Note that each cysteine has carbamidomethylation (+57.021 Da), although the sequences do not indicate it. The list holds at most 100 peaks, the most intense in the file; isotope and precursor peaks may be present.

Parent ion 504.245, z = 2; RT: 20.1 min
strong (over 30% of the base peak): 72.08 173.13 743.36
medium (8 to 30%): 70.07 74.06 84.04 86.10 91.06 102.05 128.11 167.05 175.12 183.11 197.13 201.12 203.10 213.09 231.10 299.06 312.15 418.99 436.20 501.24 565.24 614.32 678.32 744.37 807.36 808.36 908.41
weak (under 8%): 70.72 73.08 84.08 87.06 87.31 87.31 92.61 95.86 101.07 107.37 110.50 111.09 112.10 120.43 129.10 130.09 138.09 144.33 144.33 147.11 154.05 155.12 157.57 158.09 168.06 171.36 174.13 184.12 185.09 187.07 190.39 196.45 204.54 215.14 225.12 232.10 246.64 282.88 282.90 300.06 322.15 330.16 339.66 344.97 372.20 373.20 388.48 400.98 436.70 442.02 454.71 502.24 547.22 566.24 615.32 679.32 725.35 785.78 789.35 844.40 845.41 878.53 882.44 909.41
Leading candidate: VTEIENM[Oxidation]R
Estimated confidence: very strong
Modified residues: oxidation on M7
Share of listed intensity explained: 69%
Backbone bonds with an ion: 7 of 7
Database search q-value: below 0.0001
Protein: Pre-mRNA-processing factor 39 (PRPF39, A0A671YNW2)
Location: 417-424
Taxon: Sparus aurata
What each peak is: 175.12 y1+, 322.15 y2+, 436.20 y3+, 565.24 y4+, 678.32 y5+, 339.66 y5++, 807.36 y6+, 908.41 y7+, 454.71 y7++, 201.12 b2+, 330.16 b3+, 158.09 y1-NH3+, 372.20 y3-CH4SO+, 501.24 y4-CH4SO+, 547.22 y4-H2O+, 614.32 y5-CH4SO+, 743.36 y6-CH4SO+, 789.35 y6-H2O+, 183.11 b2-H2O+, 312.15 b3-H2O+, 173.13 a2+, 203.10 internal TE-CO, 213.09 internal TE-H2O, 231.10 internal TE, 72.08 imm V, 74.06 imm T, 84.04 imm E-H2O, 86.10 imm L/I, 87.06 imm N, 102.05 imm E, 73.08 imm V M+1, 174.13 a2+ M+1, 184.12 b2-H2O+ M+1, 232.10 internal TE M+1, 502.24 y4-CH4SO+ M+1, 566.24 y4+ M+1, 615.32 y5-CH4SO+ M+1, 679.32 y5+ M+1, 744.37 y6-CH4SO+ M+1, 808.36 y6+ M+1, 909.41 y7+ M+1

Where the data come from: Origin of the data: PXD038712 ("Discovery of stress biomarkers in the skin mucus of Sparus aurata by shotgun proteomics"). The specimen is from Sparus aurata. Sample conditions: material: skin mucus; treatment: repeated net-handling. The protease used was trypsin. Instrument of acquisition: Q Exactive.